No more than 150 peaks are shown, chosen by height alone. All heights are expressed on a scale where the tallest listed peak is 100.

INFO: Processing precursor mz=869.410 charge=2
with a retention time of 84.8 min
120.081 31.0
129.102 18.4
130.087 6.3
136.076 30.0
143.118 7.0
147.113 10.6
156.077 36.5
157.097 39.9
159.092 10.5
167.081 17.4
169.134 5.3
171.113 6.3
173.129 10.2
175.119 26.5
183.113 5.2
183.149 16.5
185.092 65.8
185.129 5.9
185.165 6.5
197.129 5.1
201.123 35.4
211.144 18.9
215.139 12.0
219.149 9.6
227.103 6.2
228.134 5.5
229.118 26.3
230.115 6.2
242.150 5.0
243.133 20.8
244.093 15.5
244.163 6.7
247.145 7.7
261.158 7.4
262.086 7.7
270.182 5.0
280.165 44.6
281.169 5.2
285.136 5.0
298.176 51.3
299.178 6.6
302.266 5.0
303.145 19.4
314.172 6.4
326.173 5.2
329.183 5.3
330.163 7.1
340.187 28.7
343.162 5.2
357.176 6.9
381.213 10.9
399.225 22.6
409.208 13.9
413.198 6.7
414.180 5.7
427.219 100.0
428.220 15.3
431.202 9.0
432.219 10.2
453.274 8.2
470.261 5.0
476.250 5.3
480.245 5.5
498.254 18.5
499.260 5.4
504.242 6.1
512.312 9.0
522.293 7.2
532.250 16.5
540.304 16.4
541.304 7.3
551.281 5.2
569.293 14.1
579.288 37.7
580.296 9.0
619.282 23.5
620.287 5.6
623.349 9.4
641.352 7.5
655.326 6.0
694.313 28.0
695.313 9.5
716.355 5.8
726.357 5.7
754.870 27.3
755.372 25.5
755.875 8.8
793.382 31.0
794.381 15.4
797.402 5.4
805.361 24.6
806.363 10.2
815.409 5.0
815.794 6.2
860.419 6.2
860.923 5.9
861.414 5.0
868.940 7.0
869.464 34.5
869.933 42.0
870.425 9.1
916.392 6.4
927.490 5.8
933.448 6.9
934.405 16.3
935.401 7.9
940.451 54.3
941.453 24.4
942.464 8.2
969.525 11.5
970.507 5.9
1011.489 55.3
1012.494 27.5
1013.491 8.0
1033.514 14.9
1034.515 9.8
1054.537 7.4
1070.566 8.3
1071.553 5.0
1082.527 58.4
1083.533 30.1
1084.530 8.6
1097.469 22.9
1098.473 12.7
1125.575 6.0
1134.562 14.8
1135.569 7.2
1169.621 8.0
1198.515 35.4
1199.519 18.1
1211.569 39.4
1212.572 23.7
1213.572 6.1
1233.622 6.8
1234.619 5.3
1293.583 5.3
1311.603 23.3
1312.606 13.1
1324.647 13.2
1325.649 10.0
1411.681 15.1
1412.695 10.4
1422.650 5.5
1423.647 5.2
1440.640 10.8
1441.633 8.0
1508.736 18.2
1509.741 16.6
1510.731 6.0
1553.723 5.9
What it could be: {"SPLELTYEWSTQFH": "high, 99%"}
Molecular formula: C81H112N18O25
Theoretical neutral mass: 1736.8046 Da
Stretches of unproven order: S1-P2
Peak assignments:
imm. F 120.081
imm. Y 136.076
y1 156.077
a2 157.097
imm. W 159.092
b2-H2O 167.081
int(PL-CO) 183.149
b2 185.092
int(LT-H2O) 197.129
int(PL) 211.144
int(LT) 215.139
int(TQ) 230.115
int(LE) 243.133
a3 270.182
b3-H2O 280.165
b3-H2O isotope 281.169
y2-H2O 285.136
b3 298.176
b3 isotope 299.178
y2 303.145
int(PLE) 340.187
a4 399.225
b4-H2O 409.208
y3-NH3 414.180
b4 427.219
b4 isotope 428.220
y3 431.202
int(PLEL) 453.274
a5 512.312
b5-H2O 522.293
y4 532.250
b5 540.304
b5 isotope 541.304
y5 619.282
y5 isotope 620.287
b6 641.352
y6 805.361
y6 isotope 806.363
y7-H2O 916.392
b8 933.448
y7 934.405
y7 isotope 935.401
y8 1097.469
y8 isotope 1098.473
y9 1198.515
y9 isotope 1199.519
y10-H2O 1293.583
y10 1311.603
y10 isotope 1312.606
y11 1440.640
y11 isotope 1441.633
y12 1553.723
Further peaks fit a co-eluting peptide: VEPSLEAAFVDFGAER/2 at m/z 868.93, with y1 175.119, b2 229.118, b3 326.173, y4 432.219, y5 579.288, b6 655.326, y6 694.313, y7 793.382, b8 797.402, y8 940.451, y9 1011.489, y10 1082.527, y11 1211.569, y12 1324.647, y13 1411.681, y14 1508.736

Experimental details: The sample was obtained from Ectocarpus siliculosus. Sample details: strain: Ec32; material: histones from isolated nuclei; extract: acid-extracted histones, SDS-PAGE gel band, protease digest. Peptides were generated by digestion with trypsin. Which instrument and fragmentation? Q Exactive HF-X and HCD.